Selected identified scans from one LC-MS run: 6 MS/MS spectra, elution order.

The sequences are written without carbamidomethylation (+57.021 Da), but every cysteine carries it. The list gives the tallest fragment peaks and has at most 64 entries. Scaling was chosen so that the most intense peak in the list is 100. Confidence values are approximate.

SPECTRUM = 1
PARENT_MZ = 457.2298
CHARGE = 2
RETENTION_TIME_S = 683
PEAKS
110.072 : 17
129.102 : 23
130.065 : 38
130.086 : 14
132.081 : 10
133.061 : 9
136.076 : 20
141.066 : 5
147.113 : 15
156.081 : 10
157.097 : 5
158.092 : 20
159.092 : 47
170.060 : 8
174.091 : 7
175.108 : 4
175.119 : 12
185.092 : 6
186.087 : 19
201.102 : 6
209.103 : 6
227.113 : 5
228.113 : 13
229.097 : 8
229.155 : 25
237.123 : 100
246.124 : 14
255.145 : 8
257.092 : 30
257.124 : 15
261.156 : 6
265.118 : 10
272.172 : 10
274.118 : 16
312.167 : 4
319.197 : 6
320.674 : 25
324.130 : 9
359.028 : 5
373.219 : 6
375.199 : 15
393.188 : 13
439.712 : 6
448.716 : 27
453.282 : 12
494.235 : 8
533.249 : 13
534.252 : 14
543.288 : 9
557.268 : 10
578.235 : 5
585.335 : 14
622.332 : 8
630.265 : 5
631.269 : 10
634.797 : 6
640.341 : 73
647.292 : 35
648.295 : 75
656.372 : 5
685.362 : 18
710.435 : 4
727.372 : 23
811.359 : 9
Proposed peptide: WSPSHATK (confidence 0.99)
Explained intensity: 33%
Measured neutral mass: 912.445 Da
Peak identities:
mz,ion
110.072,imm. H
129.102,y1-H2O
130.086,y1-NH3
147.113,y1
159.092,imm. W
246.124,a2
274.118,b2
319.197,y3
320.674,y6++
393.188,internal-PSHA
448.716,prec-NH3++
494.235,internal-PSHAT
543.288,y5
622.332,y6-H2O
640.341,y6
727.372,y7

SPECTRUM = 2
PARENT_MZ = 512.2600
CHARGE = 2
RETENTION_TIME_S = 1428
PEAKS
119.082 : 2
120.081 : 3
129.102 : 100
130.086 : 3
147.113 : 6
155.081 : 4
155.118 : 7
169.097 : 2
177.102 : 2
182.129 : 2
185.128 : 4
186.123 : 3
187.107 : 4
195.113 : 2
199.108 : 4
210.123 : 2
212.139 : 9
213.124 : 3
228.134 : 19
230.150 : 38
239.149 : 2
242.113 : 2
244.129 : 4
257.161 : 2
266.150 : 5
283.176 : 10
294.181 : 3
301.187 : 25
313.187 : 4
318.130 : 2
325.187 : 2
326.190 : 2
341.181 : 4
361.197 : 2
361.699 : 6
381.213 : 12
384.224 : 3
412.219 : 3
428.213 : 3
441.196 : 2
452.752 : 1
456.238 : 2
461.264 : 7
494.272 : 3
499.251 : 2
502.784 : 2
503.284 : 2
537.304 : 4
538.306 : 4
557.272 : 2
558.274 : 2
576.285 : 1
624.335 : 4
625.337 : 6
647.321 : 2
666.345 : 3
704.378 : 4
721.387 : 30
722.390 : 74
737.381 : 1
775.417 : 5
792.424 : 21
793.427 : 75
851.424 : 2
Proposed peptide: ATNAYADVAK (confidence 0.90)
Explained intensity: 21%
Measured neutral mass: 1022.505 Da
Peak identities:
mz,ion
129.102,y1-H2O
130.086,y1-NH3
147.113,y1
155.081,b2-H2O
503.284,y5
666.345,y6
737.381,y7
851.424,y8
Apparently also in the isolation window: TKAPSGVSFK, 2+, precursor 511.29. Ions: b2 230.150, y2 294.181, b3 301.187, y3 381.213, y5 537.304, y6 624.335, y7 721.387, y8 792.424

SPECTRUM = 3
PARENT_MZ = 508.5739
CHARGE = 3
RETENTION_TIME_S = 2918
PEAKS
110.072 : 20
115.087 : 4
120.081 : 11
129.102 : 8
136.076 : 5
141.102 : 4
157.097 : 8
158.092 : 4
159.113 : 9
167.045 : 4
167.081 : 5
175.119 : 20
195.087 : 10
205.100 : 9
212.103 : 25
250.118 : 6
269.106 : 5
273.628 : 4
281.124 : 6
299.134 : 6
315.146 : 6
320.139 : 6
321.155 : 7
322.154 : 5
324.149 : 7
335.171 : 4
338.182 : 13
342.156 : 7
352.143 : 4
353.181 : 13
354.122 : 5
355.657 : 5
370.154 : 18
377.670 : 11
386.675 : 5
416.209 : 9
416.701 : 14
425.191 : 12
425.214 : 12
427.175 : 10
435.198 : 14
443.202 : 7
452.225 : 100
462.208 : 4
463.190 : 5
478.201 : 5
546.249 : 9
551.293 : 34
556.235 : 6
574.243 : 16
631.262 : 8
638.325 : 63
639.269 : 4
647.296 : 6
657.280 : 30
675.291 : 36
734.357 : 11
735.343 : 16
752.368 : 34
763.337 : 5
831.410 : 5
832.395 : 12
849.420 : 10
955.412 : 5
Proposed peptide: TMHGFTPNSVNYR (confidence 0.99)
Explained intensity: 82%
Measured neutral mass: 1522.700 Da
Peak identities:
mz,ion
110.072,imm. H
120.081,imm. F
136.076,imm. Y
158.092,y1-NH3
175.119,y1
195.087,internal-HG
205.100,a2
212.103,internal-PN
269.106,internal-MH
281.124,internal-PNS-H2O
299.134,internal-PNS
321.155,y2-NH3
338.182,y2
342.156,a3
352.143,b3-H2O
370.154,b3
377.670,b7-H2O++
386.675,b7++
416.209,y7-H2O++
416.701,y7-NH3++
425.214,y7++
427.175,b4
435.198,y3-NH3
443.202,internal-HGFT
452.225,y3
546.249,a5
551.293,y4
556.235,b5-H2O
574.243,b5
638.325,y5
647.296,a6
657.280,b6-H2O
675.291,b6
734.357,y6-H2O
735.343,y6-NH3
752.368,y6
831.410,y7-H2O
832.395,y7-NH3
849.420,y7
955.412,b9-H2O

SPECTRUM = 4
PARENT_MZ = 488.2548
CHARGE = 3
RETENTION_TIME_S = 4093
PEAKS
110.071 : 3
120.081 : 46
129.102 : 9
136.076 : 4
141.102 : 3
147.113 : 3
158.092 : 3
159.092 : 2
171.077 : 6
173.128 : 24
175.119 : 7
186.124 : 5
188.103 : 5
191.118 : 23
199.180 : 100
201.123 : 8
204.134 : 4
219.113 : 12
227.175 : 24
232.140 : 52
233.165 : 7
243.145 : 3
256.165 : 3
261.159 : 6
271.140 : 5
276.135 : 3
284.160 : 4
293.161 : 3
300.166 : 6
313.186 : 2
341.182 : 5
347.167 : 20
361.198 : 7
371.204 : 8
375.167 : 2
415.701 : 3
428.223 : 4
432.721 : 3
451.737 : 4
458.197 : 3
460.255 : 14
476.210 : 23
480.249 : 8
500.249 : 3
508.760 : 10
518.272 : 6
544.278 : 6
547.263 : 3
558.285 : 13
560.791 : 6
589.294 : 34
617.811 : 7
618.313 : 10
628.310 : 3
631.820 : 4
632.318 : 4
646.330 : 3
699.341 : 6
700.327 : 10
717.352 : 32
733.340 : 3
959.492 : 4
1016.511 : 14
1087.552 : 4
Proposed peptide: TVFPGPHVFYNGK (confidence 0.99)
Explained intensity: 20%
Measured neutral mass: 1461.743 Da
Peak identities:
mz,ion
110.071,imm. H
120.081,imm. F
129.102,y1-H2O
136.076,imm. Y
147.113,y1
173.128,a2
186.124,y2-H2O
201.123,b2
204.134,y2
300.166,y3-H2O
432.721,y7++
558.285,y10++
628.310,y5
631.820,y11++
632.318,y11++ isotope

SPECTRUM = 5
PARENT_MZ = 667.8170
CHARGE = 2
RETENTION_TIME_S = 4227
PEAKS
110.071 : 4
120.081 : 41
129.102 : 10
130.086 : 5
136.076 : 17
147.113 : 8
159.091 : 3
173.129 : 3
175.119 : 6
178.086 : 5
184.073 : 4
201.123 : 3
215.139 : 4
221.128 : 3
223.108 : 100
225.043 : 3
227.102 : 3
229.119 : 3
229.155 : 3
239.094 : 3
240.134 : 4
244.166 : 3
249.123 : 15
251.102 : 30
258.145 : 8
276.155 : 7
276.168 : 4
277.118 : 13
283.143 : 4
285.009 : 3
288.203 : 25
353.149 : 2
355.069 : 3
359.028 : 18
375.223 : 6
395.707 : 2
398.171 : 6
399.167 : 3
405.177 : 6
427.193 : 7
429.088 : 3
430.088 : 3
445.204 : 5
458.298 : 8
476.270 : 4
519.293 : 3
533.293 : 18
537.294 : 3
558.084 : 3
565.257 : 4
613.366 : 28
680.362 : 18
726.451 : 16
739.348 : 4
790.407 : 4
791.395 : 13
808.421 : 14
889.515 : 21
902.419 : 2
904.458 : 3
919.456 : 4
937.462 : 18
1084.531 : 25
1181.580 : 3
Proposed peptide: SYFEQFGTVEK (confidence 0.99)
Explained intensity: 64%
Measured neutral mass: 1333.619 Da
Peak identities:
mz,ion
120.081,imm. F
129.102,y1-H2O
130.086,y1-NH3
136.076,imm. Y
147.113,y1
173.129,internal-TV-CO
201.123,internal-TV
223.108,a2
229.119,internal-VE
249.123,internal-FE-CO
251.102,b2
258.145,y2-H2O
276.155,y2
277.118,internal-FE
375.223,y3
395.707,y7-H2O++
398.171,b3
405.177,internal-FEQ
476.270,y4
533.293,y5
680.362,y6
790.407,y7-H2O
791.395,y7-NH3
808.421,y7
919.456,y8-H2O
937.462,y8
1084.531,y9

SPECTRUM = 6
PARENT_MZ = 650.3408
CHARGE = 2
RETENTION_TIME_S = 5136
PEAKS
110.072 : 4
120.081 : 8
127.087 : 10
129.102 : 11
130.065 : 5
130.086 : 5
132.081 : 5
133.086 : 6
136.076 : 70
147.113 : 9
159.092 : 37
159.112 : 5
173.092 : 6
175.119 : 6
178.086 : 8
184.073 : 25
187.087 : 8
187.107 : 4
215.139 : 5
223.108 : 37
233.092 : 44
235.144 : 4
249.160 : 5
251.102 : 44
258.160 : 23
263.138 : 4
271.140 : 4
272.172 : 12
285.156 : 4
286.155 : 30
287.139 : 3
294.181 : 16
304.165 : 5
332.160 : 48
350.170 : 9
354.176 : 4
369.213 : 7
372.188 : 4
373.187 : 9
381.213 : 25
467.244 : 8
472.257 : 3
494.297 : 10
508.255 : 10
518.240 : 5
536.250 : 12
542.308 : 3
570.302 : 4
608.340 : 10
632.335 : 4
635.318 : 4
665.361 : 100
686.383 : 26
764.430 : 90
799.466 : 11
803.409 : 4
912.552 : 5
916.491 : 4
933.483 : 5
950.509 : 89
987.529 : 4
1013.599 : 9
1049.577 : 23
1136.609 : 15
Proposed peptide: YSVWVGNLSFK (confidence 0.99)
Explained intensity: 80%
Measured neutral mass: 1298.667 Da
Peak identities:
mz,ion
120.081,imm. F
129.102,y1-H2O
130.086,y1-NH3
136.076,imm. Y
147.113,y1
159.092,imm. W
159.112,internal-SV-CO
187.107,internal-SV
223.108,a2
233.092,b2-H2O
251.102,b2
258.160,internal-VW-CO
271.140,internal-VGN
285.156,internal-GNL
286.155,internal-VW
294.181,y2
332.160,b3-H2O
350.170,b3
372.188,internal-GNLS
373.187,internal-SVW
381.213,y3
467.244,y8-NH3++
472.257,internal-SVWV
494.297,y4
508.255,a4
518.240,b4-H2O
536.250,b4
608.340,y5
635.318,b5
665.361,y6
764.430,y7
933.483,y8-NH3
950.509,y8
1049.577,y9
1136.609,y10
Apparently also in the isolation window: TAITLLPELTAR, 2+, precursor 649.89. Ions: b2 173.092, y1 175.119, y6 686.383, y7 799.466, y8 912.552, y9 1013.599

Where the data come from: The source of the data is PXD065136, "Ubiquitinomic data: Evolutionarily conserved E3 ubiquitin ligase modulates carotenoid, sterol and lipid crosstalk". In terms of species, the sample is from Phaffia rhodozyma. Recorded for this sample: strain: CBS 6938; material: cells; time: 12 h culture; extract: K-ε-GG ubiquitin remnant peptide enrichment. enzyme=trypsin. The peptide ions were fragmented by HCD; the mass spectrometer was Q Exactive HF-X.